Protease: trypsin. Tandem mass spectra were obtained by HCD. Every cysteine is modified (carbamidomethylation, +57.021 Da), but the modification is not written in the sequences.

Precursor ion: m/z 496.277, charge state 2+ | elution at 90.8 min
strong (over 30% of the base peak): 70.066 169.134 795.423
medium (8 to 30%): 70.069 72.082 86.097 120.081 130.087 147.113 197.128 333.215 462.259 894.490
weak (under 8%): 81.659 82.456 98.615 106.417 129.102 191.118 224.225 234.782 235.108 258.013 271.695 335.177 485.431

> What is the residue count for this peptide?
Its length is 9 residues.

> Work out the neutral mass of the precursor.
990.539 Da. Working: subtract the proton mass 1.00728 from the m/z, then multiply by 2.

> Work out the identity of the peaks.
{"147.113": "y1", "333.215": "y3", "462.259": "y4", "795.423": "y7", "894.490": "y8", "197.128": "b2", "129.102": "y1-18", "130.087": "y1-17", "169.134": "a2", "235.108": "int SF", "70.066": "imm(P)", "72.082": "imm(V)", "120.081": "imm(F)"}

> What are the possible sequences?
PVSFVESVK (prob. 99%)

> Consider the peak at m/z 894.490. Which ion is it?
Identity of m/z 894.490: y8 - the last 8 residues (VSFVESVK), charge 1+.

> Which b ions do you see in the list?
b2.

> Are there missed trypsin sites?
It has none.

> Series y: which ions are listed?
y1, y3, y4, y7 and y8.